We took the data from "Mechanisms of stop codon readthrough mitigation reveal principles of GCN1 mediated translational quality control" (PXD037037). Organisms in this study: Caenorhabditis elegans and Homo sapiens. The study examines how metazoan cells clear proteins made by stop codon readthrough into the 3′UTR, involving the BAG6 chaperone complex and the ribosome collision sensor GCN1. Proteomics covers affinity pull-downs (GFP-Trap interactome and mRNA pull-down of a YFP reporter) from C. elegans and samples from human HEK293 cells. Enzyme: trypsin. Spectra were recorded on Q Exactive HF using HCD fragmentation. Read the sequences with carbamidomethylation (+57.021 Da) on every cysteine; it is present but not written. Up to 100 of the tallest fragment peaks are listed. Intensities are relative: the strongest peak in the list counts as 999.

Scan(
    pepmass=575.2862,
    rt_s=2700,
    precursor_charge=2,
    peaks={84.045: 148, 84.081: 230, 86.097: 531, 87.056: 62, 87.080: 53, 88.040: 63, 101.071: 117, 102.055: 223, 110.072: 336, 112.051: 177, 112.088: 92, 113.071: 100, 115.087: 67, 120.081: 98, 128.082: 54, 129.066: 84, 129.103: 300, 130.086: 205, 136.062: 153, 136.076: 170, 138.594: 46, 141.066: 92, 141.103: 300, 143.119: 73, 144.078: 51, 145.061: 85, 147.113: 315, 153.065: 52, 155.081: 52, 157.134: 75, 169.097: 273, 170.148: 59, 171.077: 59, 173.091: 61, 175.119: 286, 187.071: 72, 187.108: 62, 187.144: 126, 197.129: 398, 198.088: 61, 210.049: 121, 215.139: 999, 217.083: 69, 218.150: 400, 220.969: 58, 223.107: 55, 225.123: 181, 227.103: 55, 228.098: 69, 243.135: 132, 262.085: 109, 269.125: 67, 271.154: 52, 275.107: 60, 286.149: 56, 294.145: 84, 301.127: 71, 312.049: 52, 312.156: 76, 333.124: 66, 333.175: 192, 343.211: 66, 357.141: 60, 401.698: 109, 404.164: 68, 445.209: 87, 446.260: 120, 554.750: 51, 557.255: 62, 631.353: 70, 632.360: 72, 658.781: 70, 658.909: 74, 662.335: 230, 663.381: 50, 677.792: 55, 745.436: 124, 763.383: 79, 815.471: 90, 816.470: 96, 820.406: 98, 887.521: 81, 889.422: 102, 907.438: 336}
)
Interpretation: ELSGTSELDAK (99%)
Calculated monoisotopic mass: 1148.5561 Da | Error: +1.5 ppm | Bonds covered: 8 of 10 | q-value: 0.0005 | Protein match: FERM domain-containing protein (tln-1, G5EGK1) | Species: Caenorhabditis elegans | Precursor neutral mass: 1148.558 Da
Assigned peaks: y1 (147.113), y2 (218.150), y3 (333.175), y4 (446.260), y6 (662.335), y7 (763.383), y8 (820.406), y9 (907.438), b2 (243.135), y1-H2O (129.103), y1-NH3 (130.086), y8-H2O++ (401.698), y9-H2O (889.422), b2-H2O (225.123), b3-H2O (312.156), b6-H2O (557.255), a1 (102.055), a2 (215.139), int(SG) (145.061), int(DA) (187.071), int(SE) (217.083), imm E-H2O (84.045), imm K-NH3 (84.081), imm L/I (86.097), imm D (88.040)